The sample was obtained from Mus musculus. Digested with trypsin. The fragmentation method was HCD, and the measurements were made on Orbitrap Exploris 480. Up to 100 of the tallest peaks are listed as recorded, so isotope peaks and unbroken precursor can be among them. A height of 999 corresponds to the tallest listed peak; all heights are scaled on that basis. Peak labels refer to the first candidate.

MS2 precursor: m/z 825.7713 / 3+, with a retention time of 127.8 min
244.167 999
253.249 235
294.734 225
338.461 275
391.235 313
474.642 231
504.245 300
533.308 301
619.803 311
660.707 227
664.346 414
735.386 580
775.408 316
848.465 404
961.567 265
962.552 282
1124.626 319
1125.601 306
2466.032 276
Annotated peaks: 244.167 [y(2)]; 735.386 [y(7)]; 664.346 [y(6)]; 848.465 [y(8)]; 1124.626 [y(10)]; 775.408 [b(8)]; 391.235 [y(3)]; 533.308 [y(5)]; 504.245 [b(5)]; 961.567 [y(9)]
Hits:
  ATM[+15.9949]ALTLGGTAYAIYLLAMAAFPK [good]
Formula: C115H183N25O31S2
Cleavages seen: 10 of 23
From protein: Cytochrome c oxidase subunit 7A2, mitochondrial (Cox7a2, P48771)
Position in protein: 57-80
Order not fixed by the main ion series: A1-L5, T6-G8, G9-I14, P23-K24